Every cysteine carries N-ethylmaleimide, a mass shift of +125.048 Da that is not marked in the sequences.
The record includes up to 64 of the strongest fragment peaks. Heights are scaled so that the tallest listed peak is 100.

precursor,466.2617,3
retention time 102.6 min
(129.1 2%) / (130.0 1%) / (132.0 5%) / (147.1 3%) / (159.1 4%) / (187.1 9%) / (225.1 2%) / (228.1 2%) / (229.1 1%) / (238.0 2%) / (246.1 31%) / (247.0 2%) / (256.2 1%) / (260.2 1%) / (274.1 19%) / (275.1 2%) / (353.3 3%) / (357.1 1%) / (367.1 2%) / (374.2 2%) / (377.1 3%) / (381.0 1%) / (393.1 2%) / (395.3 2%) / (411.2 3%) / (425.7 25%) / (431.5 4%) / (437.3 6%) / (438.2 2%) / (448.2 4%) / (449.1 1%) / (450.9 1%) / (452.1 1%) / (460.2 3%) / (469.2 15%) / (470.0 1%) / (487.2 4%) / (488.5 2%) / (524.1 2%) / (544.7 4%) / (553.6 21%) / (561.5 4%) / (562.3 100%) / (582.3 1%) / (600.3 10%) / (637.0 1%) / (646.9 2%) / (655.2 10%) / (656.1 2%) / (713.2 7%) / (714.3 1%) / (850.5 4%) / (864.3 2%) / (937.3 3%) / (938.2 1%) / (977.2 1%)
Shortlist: {"SWWSHILLNLK": 0.99}
Formula: C68H101N17O15
Mass error: -2.2 ppm
Explained intensity: 74%
Cleavages seen: 7 of 10
Observed mass: 1395.763 Da
Residues the ladder does not order: W3-S4, L8-L10
Peak assignments: {"y1": 147.1, "immonium W": 159.1, "a2": 246.1, "b2": 274.1, "y7++": 425.7, "y10+++": 437.3, "y8++ or y4-H2O": 469.2, "y4": 487.2, "y9-H2O++ or y9-NH3++": 553.6, "y9++": 562.3, "y5": 600.3, "y10++": 655.2, "y6": 713.2, "y6 M+1": 714.3, "y7": 850.5}

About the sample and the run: The proteins underwent trypsin digestion. How were the spectra acquired? On Orbitrap Fusion Lumos, using HCD. Fragment tolerance: 0.5 m/z.